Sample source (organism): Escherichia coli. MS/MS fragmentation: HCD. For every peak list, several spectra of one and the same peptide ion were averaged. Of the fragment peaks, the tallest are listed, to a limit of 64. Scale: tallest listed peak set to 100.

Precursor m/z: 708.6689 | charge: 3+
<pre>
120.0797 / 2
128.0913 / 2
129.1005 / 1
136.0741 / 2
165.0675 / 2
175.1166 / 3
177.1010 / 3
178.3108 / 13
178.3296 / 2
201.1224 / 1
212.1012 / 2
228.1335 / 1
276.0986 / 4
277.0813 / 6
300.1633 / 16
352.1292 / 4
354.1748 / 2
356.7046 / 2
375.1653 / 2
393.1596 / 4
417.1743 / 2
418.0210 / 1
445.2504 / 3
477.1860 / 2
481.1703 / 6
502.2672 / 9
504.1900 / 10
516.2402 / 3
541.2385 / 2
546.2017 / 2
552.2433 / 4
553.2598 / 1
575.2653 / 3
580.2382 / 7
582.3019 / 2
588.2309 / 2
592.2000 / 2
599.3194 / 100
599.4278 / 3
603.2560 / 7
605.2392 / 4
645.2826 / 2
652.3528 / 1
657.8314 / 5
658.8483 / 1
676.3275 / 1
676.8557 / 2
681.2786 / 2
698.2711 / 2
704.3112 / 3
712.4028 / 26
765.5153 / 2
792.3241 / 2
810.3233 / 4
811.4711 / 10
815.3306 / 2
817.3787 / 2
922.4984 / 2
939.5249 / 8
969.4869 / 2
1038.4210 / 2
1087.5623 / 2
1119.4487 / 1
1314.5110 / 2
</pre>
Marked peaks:
175.12 y1
445.25 y5
502.27 y6
599.32 y7
300.16 y7 2+
712.40 y8
356.70 y8 2+
811.47 y9
939.52 y10
657.83 y13 2+
352.13 b3
481.17 b4
580.24 b5
810.32 b7
1038.42 b9
922.50 y10-NH3
417.17 b4-CH4SO
516.24 b5-CH4SO
645.28 b6-CH4SO
177.10 a2
552.24 a5
212.10 int. PGG
228.13 int. QV
276.10 int. M(ox)Q
277.08 int. M(ox)E
354.17 int. PGGAA
375.17 int. M(ox)QV
477.19 int. TPMM(ox)
504.19 int. PMM(ox)Q
603.26 int. PMM(ox)QV
120.08 F immonium
Putative peptide: GFM(ox)EVETPMM(ox)QVIPGGAAAR
How sure: 80%
Competing matches: GFM(ox)EVETPM(ox)MQVIPGGAAAR (20%)
Protein match: Lysine--tRNA ligase (lysS, P0A8N3)
Taxon: Escherichia coli